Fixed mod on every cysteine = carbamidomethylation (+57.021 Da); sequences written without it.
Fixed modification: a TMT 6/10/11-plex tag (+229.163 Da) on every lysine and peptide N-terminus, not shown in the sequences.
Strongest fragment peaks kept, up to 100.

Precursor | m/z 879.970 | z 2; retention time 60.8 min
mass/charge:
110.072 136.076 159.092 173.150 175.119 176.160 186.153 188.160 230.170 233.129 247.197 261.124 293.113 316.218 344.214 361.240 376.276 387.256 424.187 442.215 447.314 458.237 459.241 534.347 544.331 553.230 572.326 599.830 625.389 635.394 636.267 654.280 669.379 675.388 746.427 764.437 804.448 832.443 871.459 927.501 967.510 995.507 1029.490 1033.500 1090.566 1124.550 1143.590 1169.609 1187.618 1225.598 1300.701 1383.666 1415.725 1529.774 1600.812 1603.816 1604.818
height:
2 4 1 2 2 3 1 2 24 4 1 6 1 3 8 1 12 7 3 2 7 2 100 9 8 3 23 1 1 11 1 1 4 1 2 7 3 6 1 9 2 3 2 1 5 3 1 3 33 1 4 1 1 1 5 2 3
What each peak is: 376.276 [y1]; 447.314 [y2]; 534.347 [y3]; 635.394 [y4]; 764.437 [y5]; 927.501 [y6]; 1090.566 [y7]; 1187.618 [y8]; 1300.701 [y9]; 1415.725 [y10]; 344.214 [b1]; 459.241 [b2]; 572.326 [b3]; 669.379 [b4]; 832.443 [b5]; 995.507 [b6]; 1124.550 [b7]; 1225.598 [b8]; 1383.666 [b10]; 746.427 [y5-H2O]; 1169.609 [y8-H2O]; 442.215 [b2-NH3]; 316.218 [a1]; 544.331 [a3]; 804.448 [a5]; 967.510 [a6]; 871.459 [p-NH3++]; 233.129 [internal PY-CO]; 261.124 [internal PY]; 293.113 [internal YE]; 424.187 [internal PYY]; 553.230 [internal PYYE]; 654.280 [internal PYYET]; 136.076 [imm. Y]; 230.170 [cleaved tag]
Plausible peptides:
* NDIPYYETSAK (99%)
PTMs: only the fixed ones; Calculated monoisotopic mass: 1757.9242 Da; Matched intensity: 88%; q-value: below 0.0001; From protein: Ras-related protein Rab7 (Rab7, O76742); Species: Drosophila melanogaster; Residues the ladder does not order: none

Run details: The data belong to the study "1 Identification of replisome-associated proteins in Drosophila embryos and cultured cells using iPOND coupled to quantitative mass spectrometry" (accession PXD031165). Organism of origin: Drosophila melanogaster. Sample details: extract: iPOND streptavidin pull-down of EdU-labelled nascent chromatin; multiplexed conditions: EdU pulse and thymidine chase replicates. enzyme=trypsin. Precursor fragmentation: HCD.